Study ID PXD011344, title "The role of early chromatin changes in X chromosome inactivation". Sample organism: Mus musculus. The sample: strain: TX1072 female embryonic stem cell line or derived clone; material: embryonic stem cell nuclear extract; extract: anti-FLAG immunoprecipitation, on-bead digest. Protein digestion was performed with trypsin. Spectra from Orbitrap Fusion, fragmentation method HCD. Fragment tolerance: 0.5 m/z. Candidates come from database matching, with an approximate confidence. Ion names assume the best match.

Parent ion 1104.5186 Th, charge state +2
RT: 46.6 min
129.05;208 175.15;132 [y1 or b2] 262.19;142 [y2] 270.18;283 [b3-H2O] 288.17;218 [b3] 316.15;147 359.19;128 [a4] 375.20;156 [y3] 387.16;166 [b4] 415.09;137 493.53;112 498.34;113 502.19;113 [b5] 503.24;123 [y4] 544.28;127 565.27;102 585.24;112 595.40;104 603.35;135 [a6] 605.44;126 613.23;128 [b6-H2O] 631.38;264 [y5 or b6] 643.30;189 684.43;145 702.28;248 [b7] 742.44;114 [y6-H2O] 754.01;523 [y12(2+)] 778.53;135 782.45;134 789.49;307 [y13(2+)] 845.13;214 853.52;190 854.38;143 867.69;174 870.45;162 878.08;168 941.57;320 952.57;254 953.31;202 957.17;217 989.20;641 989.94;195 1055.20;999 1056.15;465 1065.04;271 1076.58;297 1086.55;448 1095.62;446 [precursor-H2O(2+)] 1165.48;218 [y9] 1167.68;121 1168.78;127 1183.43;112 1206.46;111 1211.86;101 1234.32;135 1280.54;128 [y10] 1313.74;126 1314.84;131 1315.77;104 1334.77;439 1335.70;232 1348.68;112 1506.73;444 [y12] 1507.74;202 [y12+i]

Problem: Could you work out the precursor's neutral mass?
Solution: The calculation (m/z − 1.00728) × 2 returns 2207.023 Da.

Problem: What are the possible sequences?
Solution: SSLVDEAPEDEEFEQKISR [99%]